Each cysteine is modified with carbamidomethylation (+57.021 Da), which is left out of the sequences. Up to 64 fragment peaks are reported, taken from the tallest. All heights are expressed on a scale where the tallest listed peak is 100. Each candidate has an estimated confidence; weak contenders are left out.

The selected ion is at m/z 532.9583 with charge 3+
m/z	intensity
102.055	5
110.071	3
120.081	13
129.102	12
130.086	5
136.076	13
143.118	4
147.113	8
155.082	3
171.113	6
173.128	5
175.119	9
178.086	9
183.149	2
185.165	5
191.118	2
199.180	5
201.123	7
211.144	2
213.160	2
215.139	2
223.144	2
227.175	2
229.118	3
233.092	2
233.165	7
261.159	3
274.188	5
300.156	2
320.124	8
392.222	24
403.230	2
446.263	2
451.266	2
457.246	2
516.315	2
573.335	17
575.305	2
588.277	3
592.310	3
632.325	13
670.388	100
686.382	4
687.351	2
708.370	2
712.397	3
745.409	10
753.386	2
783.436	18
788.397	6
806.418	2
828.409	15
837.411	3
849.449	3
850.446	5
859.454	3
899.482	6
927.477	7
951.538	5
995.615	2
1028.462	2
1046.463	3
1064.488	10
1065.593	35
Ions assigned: y1 +R = 175.12, y2 +V = 274.19, y3 +E = 403.23, y4 +L = 516.32, y5 +G = 573.34, y6 +P = 670.39, b8 = 828.41, b9 +V = 927.48, b2-17 = 211.14, a9 = 899.48, internal-EGL = 300.16, imm E = 102.06
Shortlist:
1. VKEGLEN(+0.98)GVPGLEVR - probable
Error: +0.7 ppm | Explained intensity: 36% | Backbone bonds with an ion: 7 of 14 | Precursor neutral mass: 1595.853 Da | Order not shown by the fragments: V1-G8

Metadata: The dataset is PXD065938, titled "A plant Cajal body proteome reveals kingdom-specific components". Species sampled: Nicotiana benthamiana. The study isolates plant Cajal bodies from Nicotiana benthamiana leaves by fluorescence-activated nuclei and particle sorting of coilin-GFP-labelled particles and profiles them by label-free proteomics against nuclear input and negative-control samples. TurboID proximity labelling with Cajal body proteins as baits, against free TurboID, complements the isolated proteome. The deposited runs are search-engine peak list partitions, each pooling spectra from all samples of one experiment. The sample: material: leaf nuclear fractions and isolated Cajal bodies; extract: fluorescence-activated sorted nuclei and particles, crosslink reversed; method: label-free, Orbitrap Exploris 480, top20 HCD; pooled peak list. enzyme=trypsin. The software merged each recognised isotope cluster into one peak at charge 1.